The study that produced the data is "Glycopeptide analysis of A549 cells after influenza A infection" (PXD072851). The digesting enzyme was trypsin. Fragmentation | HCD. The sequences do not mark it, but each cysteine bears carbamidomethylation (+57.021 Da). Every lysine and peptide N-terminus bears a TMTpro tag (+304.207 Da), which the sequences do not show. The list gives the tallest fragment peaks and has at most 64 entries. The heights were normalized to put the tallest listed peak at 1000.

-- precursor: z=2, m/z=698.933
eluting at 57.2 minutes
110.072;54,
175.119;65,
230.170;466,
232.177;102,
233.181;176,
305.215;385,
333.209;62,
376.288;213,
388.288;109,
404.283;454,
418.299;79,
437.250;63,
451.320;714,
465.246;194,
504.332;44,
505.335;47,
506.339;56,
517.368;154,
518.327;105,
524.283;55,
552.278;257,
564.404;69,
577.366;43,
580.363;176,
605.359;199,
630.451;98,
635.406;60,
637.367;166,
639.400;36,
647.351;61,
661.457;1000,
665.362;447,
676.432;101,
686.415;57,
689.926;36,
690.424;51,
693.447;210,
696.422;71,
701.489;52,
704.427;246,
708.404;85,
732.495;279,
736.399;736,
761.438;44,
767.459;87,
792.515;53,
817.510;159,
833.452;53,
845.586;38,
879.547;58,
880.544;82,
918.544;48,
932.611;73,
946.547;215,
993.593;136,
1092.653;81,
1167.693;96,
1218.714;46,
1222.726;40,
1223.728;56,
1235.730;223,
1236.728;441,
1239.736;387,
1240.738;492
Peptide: CSLAPLK [very likely]
Matched intensity: 43%
Bonds covered: 6 of 6
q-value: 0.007
Source protein: RNA N(6)-adenosine-methyltransferase METTL16 (METTL16, Q86W50)
Protein positions: 253-259
Species: Homo sapiens
Ions assigned: 661.457 is y3; 736.399 is b4; 451.320 is y1; 665.362 is b3; 305.215 is tag ion; 732.495 is y4; 552.278 is b2; 465.246 is b1; 637.367 is a3; 708.404 is a4; 932.611 is y6; 564.404 is y2; 437.250 is a1; 647.351 is b3-H2O; 524.283 is a2; 833.452 is b5; 690.424 is precursor-H2O(2+) iso1; 845.586 is y5; 689.926 is precursor-H2O(2+)
Probably mixed in: VNSVIEK/2 at m/z 698.94, with 518.327 is b2; 580.363 is y2; 605.359 is b3; 693.447 is y3; 704.427 is b4; 792.515 is y4; 817.510 is b5; 879.547 is y5; 993.593 is y6